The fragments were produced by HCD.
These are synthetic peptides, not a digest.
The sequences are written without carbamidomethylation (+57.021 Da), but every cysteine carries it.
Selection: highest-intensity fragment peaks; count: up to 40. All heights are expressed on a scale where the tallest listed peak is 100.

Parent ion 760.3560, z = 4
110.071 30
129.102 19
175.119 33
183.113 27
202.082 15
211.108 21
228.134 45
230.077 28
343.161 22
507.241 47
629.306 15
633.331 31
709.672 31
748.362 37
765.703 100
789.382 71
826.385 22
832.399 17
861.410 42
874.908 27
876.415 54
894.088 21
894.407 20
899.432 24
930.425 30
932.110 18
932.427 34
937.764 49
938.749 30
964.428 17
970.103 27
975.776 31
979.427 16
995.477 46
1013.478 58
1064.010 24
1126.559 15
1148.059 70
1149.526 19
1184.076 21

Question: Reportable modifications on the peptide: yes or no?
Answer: Nope.

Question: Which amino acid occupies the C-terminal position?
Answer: R = arginine.

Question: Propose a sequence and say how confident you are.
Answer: INDNSEAPAHLQTDFQMLHQDESNKR, 99%

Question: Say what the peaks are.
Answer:
110.071  H immonium
175.119  y1
202.082  int NS
211.108  b2-NH3
228.134  b2
230.077  int ND
343.161  b3
507.241  y8++
629.306  y10++
633.331  y5
709.672  y17+++
748.362  y6
765.703  y19+++
789.382  y20+++
832.399  y21+++
861.410  y22+++
874.908  y14++
876.415  y7
894.407  b9-H2O
899.432  y23+++
930.425  y15-NH3++
937.764  y24+++
975.776  y25+++
995.477  y16++
1013.478  y8
1064.010  y17++
1126.559  y9
1148.059  y19++